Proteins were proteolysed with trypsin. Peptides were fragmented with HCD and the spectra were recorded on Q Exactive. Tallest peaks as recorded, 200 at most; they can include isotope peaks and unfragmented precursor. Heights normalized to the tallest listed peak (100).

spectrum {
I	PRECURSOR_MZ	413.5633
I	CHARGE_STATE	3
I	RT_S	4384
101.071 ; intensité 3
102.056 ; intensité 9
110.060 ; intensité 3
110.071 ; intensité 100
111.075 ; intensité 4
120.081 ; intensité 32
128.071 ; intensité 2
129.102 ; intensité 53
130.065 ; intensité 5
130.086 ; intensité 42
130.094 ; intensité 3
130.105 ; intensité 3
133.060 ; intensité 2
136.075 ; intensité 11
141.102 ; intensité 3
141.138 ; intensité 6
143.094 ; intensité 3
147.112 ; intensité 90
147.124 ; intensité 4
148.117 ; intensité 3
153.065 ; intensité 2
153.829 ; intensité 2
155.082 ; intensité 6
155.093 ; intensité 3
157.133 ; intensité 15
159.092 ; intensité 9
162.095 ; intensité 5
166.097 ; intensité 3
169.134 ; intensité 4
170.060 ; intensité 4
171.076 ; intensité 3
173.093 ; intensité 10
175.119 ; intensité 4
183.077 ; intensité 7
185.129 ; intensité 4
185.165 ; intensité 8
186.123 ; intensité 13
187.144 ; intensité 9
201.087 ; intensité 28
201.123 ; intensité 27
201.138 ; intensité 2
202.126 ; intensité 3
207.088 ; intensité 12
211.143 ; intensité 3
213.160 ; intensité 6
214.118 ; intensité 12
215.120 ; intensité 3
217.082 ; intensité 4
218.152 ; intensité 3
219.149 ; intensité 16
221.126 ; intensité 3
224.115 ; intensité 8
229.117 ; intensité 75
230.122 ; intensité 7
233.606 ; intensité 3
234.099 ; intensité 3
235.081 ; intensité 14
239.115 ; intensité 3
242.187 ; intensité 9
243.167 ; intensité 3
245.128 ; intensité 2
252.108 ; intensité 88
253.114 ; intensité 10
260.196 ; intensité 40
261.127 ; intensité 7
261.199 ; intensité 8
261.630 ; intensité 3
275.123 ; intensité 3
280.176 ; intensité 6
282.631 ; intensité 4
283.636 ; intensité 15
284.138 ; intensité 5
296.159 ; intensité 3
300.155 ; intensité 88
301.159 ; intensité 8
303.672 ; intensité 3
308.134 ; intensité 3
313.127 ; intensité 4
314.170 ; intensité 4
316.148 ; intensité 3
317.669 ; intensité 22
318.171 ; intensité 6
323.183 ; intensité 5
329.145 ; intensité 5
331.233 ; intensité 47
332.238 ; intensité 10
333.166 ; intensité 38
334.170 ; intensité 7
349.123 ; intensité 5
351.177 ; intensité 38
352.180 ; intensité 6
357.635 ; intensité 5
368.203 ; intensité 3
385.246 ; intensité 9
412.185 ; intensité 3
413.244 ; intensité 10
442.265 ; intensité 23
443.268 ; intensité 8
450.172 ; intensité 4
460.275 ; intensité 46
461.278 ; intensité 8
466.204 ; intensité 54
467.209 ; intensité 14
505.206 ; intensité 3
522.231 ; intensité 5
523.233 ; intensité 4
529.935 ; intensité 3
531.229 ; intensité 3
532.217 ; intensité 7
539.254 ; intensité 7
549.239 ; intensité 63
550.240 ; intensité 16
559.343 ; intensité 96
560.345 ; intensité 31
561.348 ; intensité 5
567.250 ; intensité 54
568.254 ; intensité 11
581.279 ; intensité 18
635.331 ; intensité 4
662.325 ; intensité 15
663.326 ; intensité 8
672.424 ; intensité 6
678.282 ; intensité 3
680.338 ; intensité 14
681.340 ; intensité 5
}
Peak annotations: 147.112 y1 | 260.196 y2 | 331.233 y3 | 460.275 y4 | 559.343 y5 | 280.176 y5++ | 672.424 y6 | 252.108 b2 | 351.177 b3 | 466.204 b4 | 233.606 b4++ | 567.250 b5 | 680.338 b6 | 129.102 y1-H2O | 130.086 y1-NH3 | 242.187 y2-H2O | 243.167 y2-NH3 | 442.265 y4-H2O | 234.099 b2-H2O | 235.081 b2-NH3 | 333.166 b3-H2O | 549.239 b5-H2O | 275.123 b5-H2O++ | 662.325 b6-H2O | 224.115 a2 | 323.183 a3 | 539.254 a5 | 157.133 internal-AL-CO | 173.093 internal-EA-CO | 183.077 internal-EA-H2O | 185.129 internal-AL | 185.165 internal-IV-CO | 186.123 internal-NV-CO | 201.087 internal-EA | 201.123 internal-VE-CO | 213.160 internal-IV | 214.118 internal-NV | 217.082 internal-N(+0.98)T | 229.117 internal-VE | 296.159 internal-EAL-H2O | 300.155 internal-VEA | 314.170 internal-EAL | 316.148 internal-VN(+0.98)T | 329.145 internal-NVN(+0.98) | 102.056 Imm-E | 110.071 Imm-H | 111.075 Imm-H 13C | 148.117 y1 13C | 202.126 internal-VE-CO 13C | 215.120 internal-NV 13C | 230.122 internal-VE 13C | 253.114 b2 13C | 261.199 y2 13C | 301.159 internal-VEA 13C | 332.238 y3 13C | 334.170 b3-H2O 13C | 352.180 b3 13C | 443.268 y4-H2O 13C | 461.278 y4 13C | 467.209 b4 13C | 550.240 b5-H2O 13C | 560.345 y5 13C | 561.348 y5 13C2 | 568.254 b5 13C | 663.326 b6-H2O 13C | 681.340 b6 13C
Peptide call: HNVN(+0.98)TIVEALK [99%]
Modifications: deamidation on N4
Formula: C54H91N15O18
Calculated monoisotopic mass: 1237.6667 Da
Intensity explained: 81%
Bond coverage: 9 of 10
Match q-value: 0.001
Measured neutral mass: 1237.668 Da
Order taken from the database: H1-N2